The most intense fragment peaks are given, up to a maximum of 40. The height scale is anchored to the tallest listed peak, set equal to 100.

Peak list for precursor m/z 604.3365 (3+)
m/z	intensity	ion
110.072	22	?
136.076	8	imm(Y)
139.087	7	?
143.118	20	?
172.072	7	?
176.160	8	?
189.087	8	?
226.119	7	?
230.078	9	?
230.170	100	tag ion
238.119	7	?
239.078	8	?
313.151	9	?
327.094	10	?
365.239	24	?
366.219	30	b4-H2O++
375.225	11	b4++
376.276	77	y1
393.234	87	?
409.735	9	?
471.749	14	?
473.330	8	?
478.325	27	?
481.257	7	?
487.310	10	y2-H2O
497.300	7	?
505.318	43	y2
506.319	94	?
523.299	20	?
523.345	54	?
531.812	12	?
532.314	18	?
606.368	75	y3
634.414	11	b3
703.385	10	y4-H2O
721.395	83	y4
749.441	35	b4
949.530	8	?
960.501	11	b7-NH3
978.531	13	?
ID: YIK[+229.1629]DNGGIDTEK[+229.1629], 0.99
PTMs: a TMT 6/10/11-plex tag on K3 and a TMT 6/10/11-plex tag on K12 | Molecular formula: C74[13C]8H133N17[15N]2O26 | Calculated mass: 1809.9878 Da | Error: -0.1 ppm | Share of listed intensity explained: 49% | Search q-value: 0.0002 | Measured neutral mass: 1809.988 Da | Order not fixed by the main ion series: Y1-K3, N5-I8

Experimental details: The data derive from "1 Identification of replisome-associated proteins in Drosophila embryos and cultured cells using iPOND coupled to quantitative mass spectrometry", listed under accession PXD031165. Source organism: Drosophila melanogaster. The sample: extract: iPOND streptavidin pull-down of EdU-labelled nascent chromatin; multiplexed conditions: EdU pulse and thymidine chase replicates. Digestion protease: trypsin. MS2 fragmentation method: HCD.